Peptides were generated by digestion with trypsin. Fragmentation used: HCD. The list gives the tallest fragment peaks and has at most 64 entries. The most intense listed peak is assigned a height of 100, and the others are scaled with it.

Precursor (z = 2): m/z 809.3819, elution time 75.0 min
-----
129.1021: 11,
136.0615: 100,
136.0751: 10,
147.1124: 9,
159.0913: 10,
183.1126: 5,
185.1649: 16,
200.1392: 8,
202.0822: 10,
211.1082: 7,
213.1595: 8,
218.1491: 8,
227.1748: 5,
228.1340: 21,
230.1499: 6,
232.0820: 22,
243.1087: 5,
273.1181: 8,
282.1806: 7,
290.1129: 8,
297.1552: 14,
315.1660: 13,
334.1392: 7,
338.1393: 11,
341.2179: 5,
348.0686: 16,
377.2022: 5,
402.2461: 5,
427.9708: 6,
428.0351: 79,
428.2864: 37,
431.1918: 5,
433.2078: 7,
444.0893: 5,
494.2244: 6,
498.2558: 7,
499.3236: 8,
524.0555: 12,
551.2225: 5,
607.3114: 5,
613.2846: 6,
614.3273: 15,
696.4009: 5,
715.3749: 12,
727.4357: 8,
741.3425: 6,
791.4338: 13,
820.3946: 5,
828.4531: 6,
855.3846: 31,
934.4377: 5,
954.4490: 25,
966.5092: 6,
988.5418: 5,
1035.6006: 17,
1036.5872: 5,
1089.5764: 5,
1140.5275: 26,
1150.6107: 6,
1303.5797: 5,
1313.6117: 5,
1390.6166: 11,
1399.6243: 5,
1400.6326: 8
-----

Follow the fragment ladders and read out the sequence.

Precursor (2+) at m/z 809.3819: neutral mass 1616.749 Da.

y ions read from the C-terminal end; the starting point is water plus a proton (19.018):
y1 147.1124: +128.0946 = K
y? 498.2558: +351.1434 = residues left unassigned
y? 613.2846: +115.0288 = D
y? 741.3425: +128.0579 = Q
y? 855.3846: +114.0421 = N
y? 954.4490: +99.0644 = V
y? 1140.5275: +186.0785 = W
y? 1303.5797: +163.0522 = Y
y? 1390.6166: +87.0369 = S
Last y ion to whole peptide (MH+): 227.14 = a gap consistent with A + R, or L/I + N, or Q + V

b series, read from the N-terminus, beginning at a proton (1.007):
b2 228.1340: +227.1267 = a gap consistent with A + R, or L/I + N, or Q + V
b3 315.1660: +87.0320 = S

Together the steps give (227.1267 Da)SYWVNQD(351.1434 Da)K, with each open stretch written as its mass.

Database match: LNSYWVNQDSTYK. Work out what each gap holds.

227.1267 Da is LN, whose residues add up to 227.127.
351.1434 Da is STY, whose residues add up to 351.143.
The peptide's calculated mass is 1616.747 Da.

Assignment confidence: 99%
Fragment ions: 855.38 y7, 1140.53 y9, 954.45 y8, 228.13 b2, 297.16 b3-H2O, 315.17 b3, 1390.62 y11, 129.10 y1-H2O, 159.09 immonium W, 136.08 immonium Y, 147.11 y1, 200.14 a2, 498.26 y4, 211.11 b2-NH3, 741.34 y6, 613.28 y5, 1303.58 y10, 551.22 internal-NSYW